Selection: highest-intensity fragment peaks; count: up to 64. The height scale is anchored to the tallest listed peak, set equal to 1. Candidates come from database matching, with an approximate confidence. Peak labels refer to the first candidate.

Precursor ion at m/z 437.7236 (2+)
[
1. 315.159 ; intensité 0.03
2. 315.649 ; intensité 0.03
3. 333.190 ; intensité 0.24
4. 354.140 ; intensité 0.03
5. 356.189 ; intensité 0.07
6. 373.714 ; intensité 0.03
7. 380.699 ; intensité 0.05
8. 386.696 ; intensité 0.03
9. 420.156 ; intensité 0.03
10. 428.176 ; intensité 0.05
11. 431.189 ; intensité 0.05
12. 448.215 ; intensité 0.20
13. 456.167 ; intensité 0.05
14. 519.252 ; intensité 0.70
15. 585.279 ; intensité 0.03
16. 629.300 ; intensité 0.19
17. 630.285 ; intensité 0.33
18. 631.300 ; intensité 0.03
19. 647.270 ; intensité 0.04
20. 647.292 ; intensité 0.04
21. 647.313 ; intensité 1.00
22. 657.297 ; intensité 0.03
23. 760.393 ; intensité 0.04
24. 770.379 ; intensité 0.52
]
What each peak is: y(3) (333.190); y(4) (448.215); y(5) (519.252); y(6) (647.313); y(7) (760.393); y(7)++ (380.699); b(3) (356.189); y(4)-NH3 (431.189); y(6)-H2O (629.300); y(6)-NH3 (630.285); y(6)-H2O++ (315.159); y(6)-NH3++ (315.649)
Top hit: NLQADGTR
Probability correct: 99%
Also possible: -
Mods: none; Chemical formula: C34H59N13O14; Error: +2.5 ppm; Matched intensity: 76%; Cleavages seen: 5 of 7; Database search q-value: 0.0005; Neutral mass: 873.433 Da; Residues whose order the peaks leave open: G6-R8

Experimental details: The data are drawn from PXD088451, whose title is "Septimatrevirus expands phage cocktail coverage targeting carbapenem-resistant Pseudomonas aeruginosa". The peptides result from digestion with trypsin. The peptides were measured on timsTOF HT.